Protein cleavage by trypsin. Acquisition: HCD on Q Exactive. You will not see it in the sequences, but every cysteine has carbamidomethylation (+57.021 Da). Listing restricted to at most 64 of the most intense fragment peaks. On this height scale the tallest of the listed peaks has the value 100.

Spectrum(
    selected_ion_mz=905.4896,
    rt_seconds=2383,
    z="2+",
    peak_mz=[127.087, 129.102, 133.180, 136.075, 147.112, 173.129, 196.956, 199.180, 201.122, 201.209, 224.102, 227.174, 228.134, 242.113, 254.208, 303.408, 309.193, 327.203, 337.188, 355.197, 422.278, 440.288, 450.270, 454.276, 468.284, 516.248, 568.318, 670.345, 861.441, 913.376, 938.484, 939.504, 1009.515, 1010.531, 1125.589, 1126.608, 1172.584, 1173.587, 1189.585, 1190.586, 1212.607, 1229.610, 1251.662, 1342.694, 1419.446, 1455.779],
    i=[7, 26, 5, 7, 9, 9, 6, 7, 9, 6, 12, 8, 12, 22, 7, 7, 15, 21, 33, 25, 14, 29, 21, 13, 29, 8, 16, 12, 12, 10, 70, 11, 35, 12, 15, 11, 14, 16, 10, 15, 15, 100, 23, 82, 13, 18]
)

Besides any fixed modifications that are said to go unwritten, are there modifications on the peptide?
None to report.

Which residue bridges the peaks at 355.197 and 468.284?
The interval measures 113.087 and matches leucine or isoleucine (L/I), residue mass 113.084.

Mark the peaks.
147.11 (y1), 454.28 (y4), 568.32 (y5), 938.48 (y8), 1009.52 (y9), 1172.58 (y10), 1229.61 (y11), 1342.69 (y12), 1455.78 (y13), 242.11 (b3), 355.20 (b4), 468.28 (b5), 129.10 (y1-H2O), 224.10 (b3-H2O), 337.19 (b4-H2O), 450.27 (b5-H2O), 127.09 (a2), 327.20 (a4), 440.29 (a5), 173.13 (int SL-CO), 199.18 (int LI-CO), 201.12 (int SL), 227.17 (int LI), 228.13 (int IN), 136.08 (immonium Y), 1173.59 (y10 iso1)

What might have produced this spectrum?
GPSLIIGYAPCINHGIK [99%]

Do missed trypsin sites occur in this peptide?
The peptide contains none.